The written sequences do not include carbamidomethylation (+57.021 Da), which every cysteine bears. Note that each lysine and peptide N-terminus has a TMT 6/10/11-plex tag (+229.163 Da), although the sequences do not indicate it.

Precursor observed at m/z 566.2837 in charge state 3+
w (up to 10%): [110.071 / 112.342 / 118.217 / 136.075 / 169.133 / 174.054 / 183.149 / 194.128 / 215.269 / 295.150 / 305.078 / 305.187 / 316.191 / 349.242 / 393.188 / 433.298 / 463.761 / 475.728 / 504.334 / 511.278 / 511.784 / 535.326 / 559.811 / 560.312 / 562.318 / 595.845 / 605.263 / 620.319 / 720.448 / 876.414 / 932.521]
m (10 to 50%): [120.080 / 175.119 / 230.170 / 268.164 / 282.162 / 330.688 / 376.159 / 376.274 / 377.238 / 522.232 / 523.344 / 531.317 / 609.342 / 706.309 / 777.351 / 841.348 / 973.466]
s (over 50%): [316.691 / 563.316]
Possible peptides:
1. FWPPVATM[+15.9949]EW[+31.9898]R (confidence 0.90)
Modified residues: oxidation on M8 and dioxidation on W10; Elemental formula: C77[13C]4H114N17[15N]O20S; Matched intensity: 53%; Backbone bonds with an ion: 6 of 10; Precursor neutral mass: 1695.829 Da; Order not shown by the fragments: P3-V5, A6-M8
Peak identities: 120.080 imm. F; 175.119 y1; 230.170 tag ion; 268.164 int. PVA; 349.242 a1; 376.159 y2-NH3; 377.238 b1; 393.188 y2; 522.232 y3; 535.326 a2; 563.316 b2; 605.263 y4-CH4SO; 706.309 y5-CH4SO; 777.351 y6-CH4SO; 841.348 y6; 876.414 y7-CH4SO; 973.466 y8-CH4SO

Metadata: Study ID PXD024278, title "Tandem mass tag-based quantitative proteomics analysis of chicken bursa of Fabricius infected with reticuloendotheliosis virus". Taxonomy: Gallus gallus. The study examines how reticuloendotheliosis virus infection changes the proteome of the chicken bursa of Fabricius over time. Uninfected control chickens were compared with chickens 7, 14, 21 and 28 days after intraperitoneal infection, three chickens per group, using TMT labelling with all groups pooled in each multiplexed set. Recorded for this sample: strain: specific-pathogen-free chicken; material: bursa of Fabricius; fraction: 5. Enzymatic digestion was performed using trypsin. Instrument: Q Exactive Plus; fragmentation: HCD.